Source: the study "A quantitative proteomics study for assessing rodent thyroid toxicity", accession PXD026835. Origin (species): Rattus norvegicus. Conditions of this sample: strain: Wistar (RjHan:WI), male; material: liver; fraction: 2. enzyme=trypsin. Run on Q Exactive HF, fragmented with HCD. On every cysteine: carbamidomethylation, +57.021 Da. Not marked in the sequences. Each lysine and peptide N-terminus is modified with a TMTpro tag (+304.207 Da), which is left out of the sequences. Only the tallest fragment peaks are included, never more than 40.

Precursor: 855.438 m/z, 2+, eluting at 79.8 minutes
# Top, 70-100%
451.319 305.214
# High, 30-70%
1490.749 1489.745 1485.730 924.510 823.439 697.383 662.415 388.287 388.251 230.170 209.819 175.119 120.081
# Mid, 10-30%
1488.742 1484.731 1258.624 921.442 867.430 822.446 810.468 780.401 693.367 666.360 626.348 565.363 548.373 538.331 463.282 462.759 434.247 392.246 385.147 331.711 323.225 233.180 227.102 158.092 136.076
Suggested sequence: M[+15.9949]MFLSSATAFQR (0.85)
Elemental formula: C69[13C]7H121N17[15N]2O21S2; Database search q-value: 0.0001; Protein's organism: Rattus norvegicus; Neutral mass: 1708.861 Da
Peak annotations: 120.081 (imm. F), 158.092 (y1-NH3), 175.119 (y1), 305.214 (intact tag), 666.360 (b3-CH4SO), 693.367 (y6), 780.401 (y7), 823.439 (parent-CH4SO²⁺), 867.430 (y8), 1258.624 (y11)